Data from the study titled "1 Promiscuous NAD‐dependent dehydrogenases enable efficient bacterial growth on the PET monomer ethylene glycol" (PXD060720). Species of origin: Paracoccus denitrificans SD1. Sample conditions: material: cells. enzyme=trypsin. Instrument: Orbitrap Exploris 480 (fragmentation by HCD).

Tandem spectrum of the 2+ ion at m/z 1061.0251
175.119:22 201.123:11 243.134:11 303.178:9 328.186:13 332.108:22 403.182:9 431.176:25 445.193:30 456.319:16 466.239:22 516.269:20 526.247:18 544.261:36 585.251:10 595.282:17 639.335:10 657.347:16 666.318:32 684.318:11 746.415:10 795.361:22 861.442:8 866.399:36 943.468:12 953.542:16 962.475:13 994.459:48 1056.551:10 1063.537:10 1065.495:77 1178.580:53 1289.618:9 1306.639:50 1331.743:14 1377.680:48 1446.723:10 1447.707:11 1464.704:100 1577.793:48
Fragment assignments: [(175.119, "y1"), (201.123, "b2"), (303.178, "y2"), (328.186, "internal DVL"), (332.108, "internal SED"), (431.176, "internal SEDV"), (445.193, "b4"), (466.239, "y3"), (516.269, "a5"), (526.247, "b5-H2O"), (544.261, "b5"), (595.282, "y4"), (639.335, "b6-H2O"), (657.347, "b6"), (666.318, "y5"), (795.361, "y6"), (866.399, "y7"), (943.468, "b9"), (994.459, "y8"), (1056.551, "b10"), (1065.495, "y9"), (1178.580, "y10"), (1289.618, "y11-NH3"), (1306.639, "y11"), (1377.680, "y12"), (1464.704, "y13"), (1577.793, "y14")]
Sequence: LSEDVLSAQLAQAEAEYQR
ID confidence: secure, 99%
Modified residues: none; Backbone bonds with an ion: 16 of 18; From protein: Transcriptional regulator, Fis family (Pden_3888, A1B8W0); Protein positions: 99-117